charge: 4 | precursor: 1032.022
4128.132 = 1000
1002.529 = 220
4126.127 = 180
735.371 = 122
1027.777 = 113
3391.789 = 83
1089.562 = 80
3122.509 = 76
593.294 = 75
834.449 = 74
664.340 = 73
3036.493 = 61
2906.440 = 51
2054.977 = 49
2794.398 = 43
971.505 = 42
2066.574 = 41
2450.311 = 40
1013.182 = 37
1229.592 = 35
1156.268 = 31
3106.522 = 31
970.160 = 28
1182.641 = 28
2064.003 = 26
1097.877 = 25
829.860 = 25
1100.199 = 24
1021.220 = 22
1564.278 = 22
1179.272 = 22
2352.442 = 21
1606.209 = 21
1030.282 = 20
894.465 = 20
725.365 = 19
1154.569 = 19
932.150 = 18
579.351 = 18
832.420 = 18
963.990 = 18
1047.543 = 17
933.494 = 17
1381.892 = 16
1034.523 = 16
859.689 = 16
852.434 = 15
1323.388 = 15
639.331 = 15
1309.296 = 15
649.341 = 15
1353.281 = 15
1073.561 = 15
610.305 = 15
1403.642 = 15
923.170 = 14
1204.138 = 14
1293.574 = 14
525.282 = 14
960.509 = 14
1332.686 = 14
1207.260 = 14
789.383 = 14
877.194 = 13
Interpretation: LPEEW[Dioxidation]SQWLGGSSWPGYVRPLPPAAIESPAVAAPAYSR
Certainty: unlikely, 15%
Other candidates: LPEEWSQW[Dioxidation]LGGSSWPGYVRPLPPAAIESPAVAAPAYSR (unlikely, 10%); LPEEWSQWLGGSSW[Dioxidation]PGYVRPLPPAAIESPAVAAPAYSR (unlikely, 10%)
Too few site-determining ions to place the modification firmly.
Neutral mass: 4124.059 Da
What each peak is (top candidate):
4128.132 = 1000 [?]
1002.529 = 220 [y10]
4126.127 = 180 [?]
735.371 = 122 [y7]
1027.777 = 113 [precursor-NH3^4]
3391.789 = 83 [?]
1089.562 = 80 [y11]
3122.509 = 76 [?]
593.294 = 75 [y5]
834.449 = 74 [y8]
664.340 = 73 [y6]
3036.493 = 61 [b27]
2906.440 = 51 [y29-H2O]
2054.977 = 49 [?]
2794.398 = 43 [b25]
971.505 = 42 [?]
2066.574 = 41 [?]
2450.311 = 40 [y24]
1013.182 = 37 [y30^3]
1229.592 = 35 [b21^2]
1156.268 = 31 [?]
3106.522 = 31 [b28-NH3]
970.160 = 28 [?]
1182.641 = 28 [?]
2064.003 = 26 [?]
1097.877 = 25 [?]
829.860 = 25 [?]
1100.199 = 24 [?]
1021.220 = 22 [?]
1564.278 = 22 [?]
1179.272 = 22 [?]
2352.442 = 21 [?]
1606.209 = 21 [?]
1030.282 = 20 [?]
894.465 = 20 [?]
725.365 = 19 [?]
1154.569 = 19 [?]
932.150 = 18 [?]
579.351 = 18 [?]
832.420 = 18 [?]
963.990 = 18 [?]
1047.543 = 17 [?]
933.494 = 17 [?]
1381.892 = 16 [?]
1034.523 = 16 [?]
859.689 = 16 [?]
852.434 = 15 [?]
1323.388 = 15 [?]
639.331 = 15 [?]
1309.296 = 15 [?]
649.341 = 15 [?]
1353.281 = 15 [?]
1073.561 = 15 [?]
610.305 = 15 [?]
1403.642 = 15 [?]
923.170 = 14 [?]
1204.138 = 14 [?]
1293.574 = 14 [?]
525.282 = 14 [?]
960.509 = 14 [?]
1332.686 = 14 [?]
1207.260 = 14 [?]
789.383 = 14 [?]
877.194 = 13 [?]

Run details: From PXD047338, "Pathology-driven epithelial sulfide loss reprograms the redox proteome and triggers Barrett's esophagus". Taxonomy: Homo sapiens. Recorded for this sample: material: esophageal biopsy. The enzyme used for digestion was trypsin. The peptides were measured on timsTOF Pro 2.